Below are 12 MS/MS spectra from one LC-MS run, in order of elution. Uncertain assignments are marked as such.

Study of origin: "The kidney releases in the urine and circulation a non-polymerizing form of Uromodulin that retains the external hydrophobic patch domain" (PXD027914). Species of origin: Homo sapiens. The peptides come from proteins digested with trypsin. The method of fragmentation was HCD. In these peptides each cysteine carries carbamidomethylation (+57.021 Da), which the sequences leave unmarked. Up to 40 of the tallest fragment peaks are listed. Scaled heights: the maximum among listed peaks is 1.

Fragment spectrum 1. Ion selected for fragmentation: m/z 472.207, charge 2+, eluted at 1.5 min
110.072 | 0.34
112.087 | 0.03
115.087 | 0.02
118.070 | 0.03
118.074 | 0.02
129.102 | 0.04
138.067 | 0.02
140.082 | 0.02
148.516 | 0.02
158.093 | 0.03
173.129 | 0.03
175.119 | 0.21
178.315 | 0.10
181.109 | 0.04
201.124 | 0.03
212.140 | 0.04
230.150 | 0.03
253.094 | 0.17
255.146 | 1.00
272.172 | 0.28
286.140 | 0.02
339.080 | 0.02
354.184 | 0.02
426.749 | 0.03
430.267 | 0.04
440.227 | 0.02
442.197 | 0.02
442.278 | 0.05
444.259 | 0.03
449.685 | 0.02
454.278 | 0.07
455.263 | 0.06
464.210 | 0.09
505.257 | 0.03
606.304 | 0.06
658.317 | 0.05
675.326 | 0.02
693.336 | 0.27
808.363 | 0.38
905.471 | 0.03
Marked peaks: nothing assigned
First choice: no confident match
Neutral mass: 942.399 Da

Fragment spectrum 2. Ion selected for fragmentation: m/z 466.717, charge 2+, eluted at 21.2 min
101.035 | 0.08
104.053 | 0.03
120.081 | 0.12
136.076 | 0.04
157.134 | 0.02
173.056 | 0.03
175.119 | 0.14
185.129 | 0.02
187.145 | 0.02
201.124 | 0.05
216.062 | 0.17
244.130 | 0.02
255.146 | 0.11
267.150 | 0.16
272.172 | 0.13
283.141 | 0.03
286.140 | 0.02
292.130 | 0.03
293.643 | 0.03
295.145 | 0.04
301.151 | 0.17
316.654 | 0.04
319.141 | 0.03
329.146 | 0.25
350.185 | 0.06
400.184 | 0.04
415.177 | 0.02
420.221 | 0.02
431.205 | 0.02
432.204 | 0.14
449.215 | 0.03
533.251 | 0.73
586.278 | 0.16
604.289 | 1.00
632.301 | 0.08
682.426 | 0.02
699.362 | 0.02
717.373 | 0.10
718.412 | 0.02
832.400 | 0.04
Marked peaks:
  101.035 b1
  157.134 int. LA-CO
  175.119 y1
  185.129 int. LA
  216.062 b2
  255.146 y2-NH3
  272.172 y2
  293.643 y5-H2O^2+
  301.151 a3
  329.146 b3
  350.185 y6-H2O^2+
  400.184 b4
  415.177 y3-NH3
  432.204 y3
  533.251 y4
  586.278 y5-H2O
  604.289 y5
  699.362 y6-H2O
  717.373 y6
  832.400 y7
First choice: [Carbamyl]-GDLATCPR
Estimated probability: 0.90
Alternative assignments: n/a
Chemical formula: C36H61N13O14S
Source protein: Resistin (RETN, Q9HD89)
Neutral mass: 931.419 Da
Order taken from the database: none

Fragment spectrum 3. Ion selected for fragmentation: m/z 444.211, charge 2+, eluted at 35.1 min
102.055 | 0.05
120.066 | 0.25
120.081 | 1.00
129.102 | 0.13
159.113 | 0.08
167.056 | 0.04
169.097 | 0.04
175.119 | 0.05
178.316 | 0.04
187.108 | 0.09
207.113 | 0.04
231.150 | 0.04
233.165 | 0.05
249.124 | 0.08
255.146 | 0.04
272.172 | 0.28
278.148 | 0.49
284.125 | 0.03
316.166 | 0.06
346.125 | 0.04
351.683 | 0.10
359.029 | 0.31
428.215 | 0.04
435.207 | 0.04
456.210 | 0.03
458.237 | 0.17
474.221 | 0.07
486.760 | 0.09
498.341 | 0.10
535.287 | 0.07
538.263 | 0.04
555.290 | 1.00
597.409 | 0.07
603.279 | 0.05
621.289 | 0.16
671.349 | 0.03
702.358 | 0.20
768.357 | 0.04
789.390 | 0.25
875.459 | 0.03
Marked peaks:
  102.055 y1-H2O
  120.066 y1
  120.081 immonium F
  249.124 y2-H2O
  346.125 int. TED
  435.207 precursor-H2O^2+
  456.210 b4-H2O
  474.221 b4
  603.279 b5-H2O
  621.289 b5
  768.357 b6
First choice: KTEDFFT
Estimated probability: 0.90
Alternative assignments: n/a
Chemical formula: C41H58N8O14
Source protein: Phosphatidylcholine-sterol acyltransferase (LCAT, P04180)
Neutral mass: 886.407 Da
Order taken from the database: K1-D4

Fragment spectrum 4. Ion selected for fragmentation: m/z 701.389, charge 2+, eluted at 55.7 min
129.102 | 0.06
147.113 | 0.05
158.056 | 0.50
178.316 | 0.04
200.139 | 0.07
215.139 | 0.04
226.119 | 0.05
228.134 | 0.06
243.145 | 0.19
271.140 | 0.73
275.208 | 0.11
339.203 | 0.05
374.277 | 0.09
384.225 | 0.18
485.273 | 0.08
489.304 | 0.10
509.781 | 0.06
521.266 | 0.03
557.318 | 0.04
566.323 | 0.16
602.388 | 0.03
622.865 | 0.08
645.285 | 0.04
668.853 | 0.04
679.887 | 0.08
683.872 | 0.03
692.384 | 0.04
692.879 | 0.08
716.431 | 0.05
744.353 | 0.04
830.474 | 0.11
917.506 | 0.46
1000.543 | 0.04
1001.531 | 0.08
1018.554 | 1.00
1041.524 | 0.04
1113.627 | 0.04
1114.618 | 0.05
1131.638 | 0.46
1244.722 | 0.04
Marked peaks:
  129.102 y1-H2O
  147.113 y1
  158.056 b1
  200.139 int. NI-CO
  215.139 int. LT
  228.134 int. NI
  243.145 a2
  271.140 b2
  275.208 y2
  374.277 y3
  384.225 b3
  485.273 b4
  489.304 y4
  509.781 y9^2+
  557.318 y10-H2O^2+
  566.323 y10^2+
  602.388 y5
  622.865 y11^2+
  692.384 precursor-H2O^2+
  692.879 precursor-NH3^2+
  716.431 y6
  830.474 y7
  917.506 y8
  1000.543 y9-H2O
  1001.531 y9-NH3
  1018.554 y9
  1113.627 y10-H2O
  1114.618 y10-NH3
  1131.638 y10
  1244.722 y11
First choice: [Carbamyl]-NILTSNNIDVKK
Estimated probability: 0.90
Alternative assignments: n/a
Chemical formula: C59H104N18O21
Source protein: Apolipoprotein D (APOD, P05090)
Neutral mass: 1400.763 Da
Order taken from the database: none

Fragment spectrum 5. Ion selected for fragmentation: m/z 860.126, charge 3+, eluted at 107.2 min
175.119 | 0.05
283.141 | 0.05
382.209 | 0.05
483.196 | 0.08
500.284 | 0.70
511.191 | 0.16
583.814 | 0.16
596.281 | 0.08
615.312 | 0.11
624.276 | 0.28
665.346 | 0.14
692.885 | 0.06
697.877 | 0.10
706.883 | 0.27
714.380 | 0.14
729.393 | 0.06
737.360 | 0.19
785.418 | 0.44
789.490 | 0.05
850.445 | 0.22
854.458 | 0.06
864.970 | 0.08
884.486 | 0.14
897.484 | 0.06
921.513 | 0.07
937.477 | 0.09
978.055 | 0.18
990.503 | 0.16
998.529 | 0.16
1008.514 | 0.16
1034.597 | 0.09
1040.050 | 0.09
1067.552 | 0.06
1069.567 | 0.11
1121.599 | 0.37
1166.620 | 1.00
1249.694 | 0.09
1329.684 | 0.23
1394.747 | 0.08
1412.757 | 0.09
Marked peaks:
  175.119 y1
  283.141 int. PAN
  382.209 int. PANV
  483.196 a5
  500.284 y4
  511.191 b5
  583.814 y11^2+
  596.281 a6
  615.312 y5
  624.276 b6
  665.346 y12^2+
  697.877 b13-H2O^2+
  706.883 b13^2+
  714.380 y6
  729.393 y13^2+
  737.360 b7
  785.418 y7
  850.445 b8
  854.458 precursor-NH3^3+
  864.970 y16^2+
  884.486 y8
  897.484 b17^2+
  921.513 y17^2+
  937.477 b9
  978.055 y18^2+
  990.503 b10-H2O
  998.529 y9
  1008.514 b10
  1034.597 y19^2+
  1040.050 b20^2+
  1069.567 y10
  1121.599 b11
  1166.620 y11
  1249.694 b12
  1329.684 y12
  1394.747 b13-H2O
  1412.757 b13
First choice: GN[Deamidated]NSHILLSALKYPANVAVDPVER
Estimated probability: 0.55
Alternative assignments: GNN[Deamidated]SHILLSALKYPANVAVDPVER, 0.40
Source protein: Pro-epidermal growth factor (EGF, P01133)
Neutral mass: 2577.356 Da

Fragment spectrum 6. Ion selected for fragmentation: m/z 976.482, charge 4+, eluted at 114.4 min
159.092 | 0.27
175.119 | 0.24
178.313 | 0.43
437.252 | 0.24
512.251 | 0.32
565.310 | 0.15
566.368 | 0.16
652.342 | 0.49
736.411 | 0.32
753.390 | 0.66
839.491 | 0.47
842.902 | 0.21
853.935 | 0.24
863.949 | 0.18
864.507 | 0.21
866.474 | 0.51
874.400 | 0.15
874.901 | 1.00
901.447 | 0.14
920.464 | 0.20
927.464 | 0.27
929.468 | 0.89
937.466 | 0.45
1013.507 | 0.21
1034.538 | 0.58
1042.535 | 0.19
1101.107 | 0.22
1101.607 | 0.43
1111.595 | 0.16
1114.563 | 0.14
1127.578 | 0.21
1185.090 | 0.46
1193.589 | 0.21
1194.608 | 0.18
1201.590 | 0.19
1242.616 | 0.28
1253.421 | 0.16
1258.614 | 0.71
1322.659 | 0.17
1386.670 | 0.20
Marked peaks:
  159.092 immonium W
  175.119 y1
  437.252 y3
  512.251 int. PLWD
  565.310 y4
  652.342 y5
  736.411 b6
  753.390 y6
  863.949 b16^2+
  864.507 b7
  866.474 y7
  920.464 b17-H2O^2+
  929.468 b17^2+
  1013.507 y8
  1034.538 b19^2+
  1114.563 y9
  1127.578 b20^2+
  1185.090 b21^2+
  1194.608 y11-CH4SO
  1201.590 y10
  1258.614 y11
  1322.659 b23^2+
  1386.670 y12
First choice: REHSLIKPYQGVGSSSMPLWDFQGSTM[Oxidation]LTSQYVR picked at isotope +1
Estimated probability: 0.99
Alternative assignments: n/a
Chemical formula: C172H265N47O53S2
Source protein: Vesicular integral-membrane protein VIP36 (LMAN2, Q12907)
Neutral mass: 3901.899 Da (M+1 peak)
Order taken from the database: R1-I6, P8-S16, P18-L19, Y32-V33

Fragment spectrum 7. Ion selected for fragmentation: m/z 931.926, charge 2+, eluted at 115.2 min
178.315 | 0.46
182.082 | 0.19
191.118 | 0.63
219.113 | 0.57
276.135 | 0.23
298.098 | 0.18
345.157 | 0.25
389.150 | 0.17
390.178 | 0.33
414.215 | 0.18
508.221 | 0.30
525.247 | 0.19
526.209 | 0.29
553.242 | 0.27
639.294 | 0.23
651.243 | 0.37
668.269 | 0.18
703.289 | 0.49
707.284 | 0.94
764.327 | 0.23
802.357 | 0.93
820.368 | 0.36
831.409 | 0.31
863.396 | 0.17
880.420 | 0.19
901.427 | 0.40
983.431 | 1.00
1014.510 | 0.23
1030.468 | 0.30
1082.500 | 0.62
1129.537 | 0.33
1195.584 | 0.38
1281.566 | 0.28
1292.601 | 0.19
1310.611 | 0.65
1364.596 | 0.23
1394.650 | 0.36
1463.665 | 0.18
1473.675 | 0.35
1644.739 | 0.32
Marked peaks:
  182.082 y1
  191.118 a2
  219.113 b2
  276.135 b3
  298.098 int. HC
  389.150 int. CEV
  390.178 b4
  414.215 int. YLH
  525.247 a5
  526.209 int. HCEV
  553.242 b5
  651.243 b6-NH3
  668.269 b6
  707.284 y5
  764.327 b7-NH3
  802.357 y6-H2O
  820.368 y6
  863.396 b8-NH3
  880.420 b8
  983.431 y7
  1082.500 y8
  1195.584 y9
  1292.601 y10-H2O
  1310.611 y10
  1473.675 y11
  1644.739 y13
First choice: FAGNYDLVYLHCEVY
Estimated probability: 0.99
Alternative assignments: n/a
Chemical formula: C87H119N19O25S
Source protein: Uromodulin (UMOD, P07911)
Neutral mass: 1861.837 Da
Order taken from the database: F1-A2, H11-V14

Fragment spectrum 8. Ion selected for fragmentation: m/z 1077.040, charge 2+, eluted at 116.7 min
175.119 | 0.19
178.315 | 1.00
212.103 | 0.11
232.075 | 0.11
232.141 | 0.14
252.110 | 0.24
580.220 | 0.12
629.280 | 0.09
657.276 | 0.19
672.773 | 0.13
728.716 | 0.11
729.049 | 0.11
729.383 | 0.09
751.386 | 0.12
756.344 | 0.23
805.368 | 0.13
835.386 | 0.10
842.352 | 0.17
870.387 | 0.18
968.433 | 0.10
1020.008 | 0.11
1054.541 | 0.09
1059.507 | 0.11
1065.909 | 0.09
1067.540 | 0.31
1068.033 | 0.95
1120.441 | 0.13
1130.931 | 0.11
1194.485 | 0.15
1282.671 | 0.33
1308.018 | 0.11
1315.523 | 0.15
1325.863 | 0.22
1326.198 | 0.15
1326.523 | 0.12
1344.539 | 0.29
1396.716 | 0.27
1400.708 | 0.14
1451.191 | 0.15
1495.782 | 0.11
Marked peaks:
  252.110 b2
  629.280 a5
  657.276 b5
  756.344 b6
  870.387 b7
  1282.671 y12
  1396.716 y13
  1495.782 y14
First choice: NHNQYVNPSGVATFFESIK picked at isotope +1
Estimated probability: 0.60
Alternative assignments: n/a
Neutral mass: 2152.065 Da (M+1 peak)

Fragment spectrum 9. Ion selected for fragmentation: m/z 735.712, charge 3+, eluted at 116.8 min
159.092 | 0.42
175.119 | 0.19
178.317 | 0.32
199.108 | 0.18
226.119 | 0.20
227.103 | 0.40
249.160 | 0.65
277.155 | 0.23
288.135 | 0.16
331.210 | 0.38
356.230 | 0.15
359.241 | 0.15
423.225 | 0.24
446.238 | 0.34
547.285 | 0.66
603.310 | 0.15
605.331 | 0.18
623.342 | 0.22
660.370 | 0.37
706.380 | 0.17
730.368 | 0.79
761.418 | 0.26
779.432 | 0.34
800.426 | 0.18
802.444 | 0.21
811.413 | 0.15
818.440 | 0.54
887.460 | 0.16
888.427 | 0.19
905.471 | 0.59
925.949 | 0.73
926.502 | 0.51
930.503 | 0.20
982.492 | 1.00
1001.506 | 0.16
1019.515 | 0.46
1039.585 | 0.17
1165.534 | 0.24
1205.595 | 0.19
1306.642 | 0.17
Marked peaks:
  761.418 y6-H2O
  779.432 y6
  888.427 b7
  926.502 y7
  1039.585 y8
  1165.534 b9
First choice: LLDRM[Oxidation]ENYNIFNEYILK picked at isotope +1
Estimated probability: 0.65
Alternative assignments: n/a
Neutral mass: 2204.114 Da (M+1 peak)

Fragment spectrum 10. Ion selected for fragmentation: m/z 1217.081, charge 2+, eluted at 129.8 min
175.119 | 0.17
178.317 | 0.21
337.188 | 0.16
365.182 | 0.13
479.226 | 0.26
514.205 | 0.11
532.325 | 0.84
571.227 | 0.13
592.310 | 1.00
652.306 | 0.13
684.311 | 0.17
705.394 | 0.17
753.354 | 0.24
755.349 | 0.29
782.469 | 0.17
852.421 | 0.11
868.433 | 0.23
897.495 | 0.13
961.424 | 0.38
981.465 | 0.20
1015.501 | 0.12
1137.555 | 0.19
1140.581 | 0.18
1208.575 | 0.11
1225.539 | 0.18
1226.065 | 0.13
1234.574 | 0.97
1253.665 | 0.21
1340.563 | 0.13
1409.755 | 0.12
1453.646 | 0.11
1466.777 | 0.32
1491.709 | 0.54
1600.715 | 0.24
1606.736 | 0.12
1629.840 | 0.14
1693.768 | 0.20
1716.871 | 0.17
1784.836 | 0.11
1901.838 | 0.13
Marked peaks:
  175.119 y1
  532.325 y4
  782.469 y6
  897.495 y7
  1140.581 y9
  1208.575 precursor-NH3^2+
  1253.665 y10
  1409.755 y12
  1466.777 y13
  1629.840 y14
  1716.871 y15
  1901.838 b16
First choice: YFQN[Deamidated]YSYGGVIQDDHIPFLR
Estimated probability: 0.65
Alternative assignments: YFQ[Deamidated]NYSYGGVIQDDHIPFLR, 0.25
Source protein: Glutaminyl-peptide cyclotransferase (QPCT, Q16769)
Neutral mass: 2432.147 Da

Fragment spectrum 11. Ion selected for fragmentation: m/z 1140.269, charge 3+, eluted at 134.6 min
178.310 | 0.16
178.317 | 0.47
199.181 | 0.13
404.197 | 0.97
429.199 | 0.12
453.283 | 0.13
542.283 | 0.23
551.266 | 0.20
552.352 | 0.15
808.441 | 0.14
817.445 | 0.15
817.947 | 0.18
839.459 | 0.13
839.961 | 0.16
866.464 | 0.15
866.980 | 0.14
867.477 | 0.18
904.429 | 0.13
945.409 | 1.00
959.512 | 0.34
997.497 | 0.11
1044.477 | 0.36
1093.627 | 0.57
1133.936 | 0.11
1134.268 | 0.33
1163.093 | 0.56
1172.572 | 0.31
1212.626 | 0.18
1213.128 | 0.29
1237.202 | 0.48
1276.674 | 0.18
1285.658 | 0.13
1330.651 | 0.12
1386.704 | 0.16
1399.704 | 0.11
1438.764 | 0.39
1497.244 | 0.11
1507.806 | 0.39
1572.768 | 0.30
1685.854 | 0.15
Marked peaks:
  199.181 a2
  404.197 y3
  429.199 int. IEGE
  453.283 int. PNLK
  542.283 b5
  551.266 y4
  552.352 int. PNLKV
  808.441 b16-H2O^2+
  817.445 b16^2+
  817.947 b16^2+ M+1
  866.464 b8
  866.980 b17^2+
  867.477 b17^2+ M+1
  945.409 y7
  1044.477 y8
  1093.627 b10
  1133.936 precursor-H2O^3+
  1134.268 precursor-NH3^3+
  1163.093 y21^2+
  1172.572 y9
  1212.626 y22^2+
  1213.128 y22^2+ M+1
  1237.202 b24^2+
  1276.674 y23^2+
  1285.658 y10
  1386.704 y11
  1438.764 y26^2+
  1507.806 b28^2+
  1572.768 y13
  1685.854 y14
First choice: IIEGEPNLKVPGN[Deamidated]VTAVLGETLKVPCHFPCK picked at isotope +1
Estimated probability: 0.90
Alternative assignments: n/a
Chemical formula: C153H249N39O45S2
Source protein: Polymeric immunoglobulin receptor (PIGR, P01833)
Neutral mass: 3417.785 Da (M+1 peak)
Order taken from the database: I1-E5, P6-L8, P11-A16, G19-E20, P25-H27, P29-K31

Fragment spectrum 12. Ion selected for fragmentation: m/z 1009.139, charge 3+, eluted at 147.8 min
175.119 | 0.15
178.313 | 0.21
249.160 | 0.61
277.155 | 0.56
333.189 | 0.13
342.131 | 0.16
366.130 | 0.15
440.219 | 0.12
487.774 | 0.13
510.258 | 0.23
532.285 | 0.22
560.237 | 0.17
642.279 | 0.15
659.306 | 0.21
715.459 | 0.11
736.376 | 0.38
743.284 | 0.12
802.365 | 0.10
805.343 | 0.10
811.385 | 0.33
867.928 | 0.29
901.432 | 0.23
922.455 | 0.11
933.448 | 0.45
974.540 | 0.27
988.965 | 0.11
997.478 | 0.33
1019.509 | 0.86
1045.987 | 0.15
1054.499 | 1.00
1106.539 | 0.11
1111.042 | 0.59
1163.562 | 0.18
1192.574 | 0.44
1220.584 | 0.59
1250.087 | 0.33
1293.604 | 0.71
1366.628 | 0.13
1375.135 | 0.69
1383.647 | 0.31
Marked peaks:
  175.119 y1
  249.160 a2
  277.155 b2
  366.130 int. YSD
  440.219 b3
  487.774 y9^2+
  642.279 b5
  715.459 y6
  805.343 b6
  811.385 y15^2+
  867.928 y16^2+
  933.448 y17^2+
  974.540 y9
  988.965 y18-NH3^2+
  997.478 y18^2+
  1045.987 y19-NH3^2+
  1054.499 y19^2+
  1111.042 y20^2+
  1192.574 y21^2+
  1250.087 y22^2+
  1293.604 y23^2+
  1366.628 y24-NH3^2+
  1375.135 y24^2+
First choice: IYYSDYLNQMINSMAEDGSN[Deamidated]RTVIAR
Estimated probability: 0.95
Alternative assignments: n/a
Chemical formula: C129H201N35O45S2
Source protein: Low-density lipoprotein receptor-related protein 2 (LRP2, P98164)
Neutral mass: 3024.395 Da
Order taken from the database: I1-Y2, N12-D17, G18-N20, R21-A25